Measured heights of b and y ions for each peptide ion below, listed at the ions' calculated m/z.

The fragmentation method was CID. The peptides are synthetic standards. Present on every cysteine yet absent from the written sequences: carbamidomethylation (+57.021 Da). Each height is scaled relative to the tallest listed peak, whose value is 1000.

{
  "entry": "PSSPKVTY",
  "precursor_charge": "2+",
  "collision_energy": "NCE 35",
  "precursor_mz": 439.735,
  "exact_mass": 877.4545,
  "mz": [182.081,185.092,249.140,272.124,283.129,298.674,304.176,347.692,349.198,369.177,382.197,391.208,497.272,510.292,596.340,607.345,694.377,697.388,781.409],
  "intensity": [736,374,22,132,571,33,66,66,505,55,143,22,121,88,385,583,1000,549,450],
  "ion": ["y(1)","b(2)","b(5)^2+","b(3)","y(2)","b(6)^2+","y(5)^2+","y(6)^2+","b(7)^2+","b(4)","y(3)","y(7)^2+","b(5)","y(4)","b(6)","y(5)","y(6)","b(7)","y(7)"]
}

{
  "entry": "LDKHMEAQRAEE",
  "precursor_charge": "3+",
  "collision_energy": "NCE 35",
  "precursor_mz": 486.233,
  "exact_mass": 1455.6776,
  "mz": [148.060,229.118,247.640,313.160,348.140,352.172,357.213,377.681,413.200,416.693,477.229,494.272,504.241,550.743,555.280,590.798,614.791,625.313,632.300,655.320,672.304,703.337,754.355,825.392,832.380,953.451,963.420,1100.479],
  "intensity": [70,140,10,70,20,30,60,260,140,10,90,60,140,320,100,100,630,60,260,1000,770,590,40,20,170,30,80,20],
  "ion": ["y(1)","b(2)","b(4)^2+","b(5)^2+","y(3)","y(6)^2+","b(3)","b(6)^2+","b(7)^2+","y(7)^2+","b(8)^2+","b(4)","y(4)","y(9)^2+","b(9)^2+","b(10)^2+","y(10)^2+","b(5)","y(5)","b(11)^2+","y(11)^2+","y(6)","b(6)","b(7)","y(7)","b(8)","y(8)","y(9)"]
}

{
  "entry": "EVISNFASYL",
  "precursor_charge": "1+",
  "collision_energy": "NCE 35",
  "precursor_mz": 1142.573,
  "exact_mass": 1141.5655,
  "mz": [600.303,690.346,714.346,761.383,801.378,848.415,914.462,1011.478,1013.530],
  "intensity": [70,130,60,160,140,220,130,1000,20],
  "ion": ["y(5)","b(6)","y(6)","b(7)","y(7)","b(8)","y(8)","b(9)","y(9)"]
}

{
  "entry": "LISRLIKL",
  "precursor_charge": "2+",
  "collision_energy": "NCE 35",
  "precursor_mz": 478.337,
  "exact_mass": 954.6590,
  "mz": [227.175,260.197,348.742,365.253,373.281,412.789,421.795,470.309,583.393,642.466,696.477,729.498,824.572,842.582],
  "intensity": [90,270,80,60,30,270,590,1000,80,20,630,350,80,40],
  "ion": ["b(2)","y(2)","b(6)^2+","y(6)^2+","y(3)","b(7)^2+","y(7)^2+","b(4)","b(5)","y(5)","b(6)","y(6)","b(7)","y(7)"]
}

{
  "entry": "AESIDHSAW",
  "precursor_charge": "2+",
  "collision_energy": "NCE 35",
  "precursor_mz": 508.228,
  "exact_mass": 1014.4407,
  "mz": [201.087,205.097,276.134,288.119,363.166,401.203,406.183,408.188,472.709,500.225,615.252,653.289,728.336,740.321,811.358,815.368],
  "intensity": [260,440,30,60,10,40,50,90,50,360,180,50,100,60,1000,670],
  "ion": ["b(2)","y(1)","y(2)","b(3)","y(3)","b(4)","b(8)^2+","y(7)^2+","y(8)^2+","y(4)","y(5)","b(6)","y(6)","b(7)","b(8)","y(7)"]
}